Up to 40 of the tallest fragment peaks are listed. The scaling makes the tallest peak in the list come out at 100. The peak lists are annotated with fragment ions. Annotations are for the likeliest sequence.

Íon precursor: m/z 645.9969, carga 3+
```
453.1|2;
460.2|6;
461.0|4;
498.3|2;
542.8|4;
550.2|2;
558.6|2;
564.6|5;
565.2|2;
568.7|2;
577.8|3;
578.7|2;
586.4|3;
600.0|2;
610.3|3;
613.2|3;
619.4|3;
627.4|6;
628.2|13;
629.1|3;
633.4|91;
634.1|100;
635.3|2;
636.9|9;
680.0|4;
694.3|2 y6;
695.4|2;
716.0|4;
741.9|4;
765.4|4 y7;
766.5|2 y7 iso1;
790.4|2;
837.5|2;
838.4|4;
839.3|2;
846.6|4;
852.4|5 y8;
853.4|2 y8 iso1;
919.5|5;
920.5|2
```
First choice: IKDQQQASNASAEFASLK
Est. probability: 90%
Modifications: none
Theoretical neutral mass: 1934.9698 Da
Precursor mass error: -0.5 ppm
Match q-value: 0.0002
From protein: WSC domain-containing protein (CHLRE_16g689851v5, A0A2K3CU71)
Protein positions: 1778-1795
Taxon: Chlamydomonas reinhardtii
Order not fixed by the main ion series: I1-A10, E13-K18

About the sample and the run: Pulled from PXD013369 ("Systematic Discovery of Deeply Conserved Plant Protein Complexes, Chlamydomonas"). Sample species: Chlamydomonas reinhardtii. Sample conditions: run type: fraction series; strain: UTEX 2337 (cell wall-less); material: whole cells; extract: nuclear extract (CelLytic PN kit); method: size exclusion fractionation (BioSep-SEC-s4000), Orbitrap Fusion; fraction: 14. Enzyme: trypsin. Expect fragment mass errors of up to 0.5 m/z.